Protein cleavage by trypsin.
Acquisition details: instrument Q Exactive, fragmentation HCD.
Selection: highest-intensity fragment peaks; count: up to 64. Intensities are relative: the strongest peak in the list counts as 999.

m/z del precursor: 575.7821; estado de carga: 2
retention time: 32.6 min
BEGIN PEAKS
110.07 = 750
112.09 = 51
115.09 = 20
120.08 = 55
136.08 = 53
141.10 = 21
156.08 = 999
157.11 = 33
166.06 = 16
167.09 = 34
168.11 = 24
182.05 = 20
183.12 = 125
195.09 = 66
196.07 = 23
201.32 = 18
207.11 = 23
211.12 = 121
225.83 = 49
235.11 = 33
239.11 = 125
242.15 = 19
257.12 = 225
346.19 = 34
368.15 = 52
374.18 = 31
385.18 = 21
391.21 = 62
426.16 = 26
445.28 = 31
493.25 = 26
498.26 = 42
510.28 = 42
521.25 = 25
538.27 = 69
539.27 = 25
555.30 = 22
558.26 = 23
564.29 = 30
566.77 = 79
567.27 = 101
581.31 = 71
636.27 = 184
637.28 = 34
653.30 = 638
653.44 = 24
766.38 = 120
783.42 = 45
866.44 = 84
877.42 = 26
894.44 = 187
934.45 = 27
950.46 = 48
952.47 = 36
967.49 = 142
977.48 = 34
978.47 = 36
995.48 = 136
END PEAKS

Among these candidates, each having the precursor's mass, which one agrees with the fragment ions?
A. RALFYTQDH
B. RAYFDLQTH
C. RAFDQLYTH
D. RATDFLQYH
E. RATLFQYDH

Answer: B

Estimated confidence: near certain, 99%
Peaks accounted for: 110.07: immonium H, 112.09: immonium R-NH3, 120.08: immonium F, 136.08: immonium Y, 156.08: y1, 207.11: internal AY-CO, 211.12: b2-NH3, 235.11: internal AY, 239.11: y2-H2O, 242.15: internal LQ, 257.12: y2, 368.15: y3-NH3, 374.18: b3-NH3, 385.18: y3, 391.21: b3, 426.16: internal YFD, 498.26: y4, 510.28: a4, 521.25: b4-NH3, 538.27: b4, 566.77: prec-H2O 2+, 567.27: prec-NH3 2+, 636.27: b5-NH3, 653.30: b5, 766.38: b6, 877.42: b7-NH3, 894.44: b7, 977.48: b8-H2O, 978.47: b8-NH3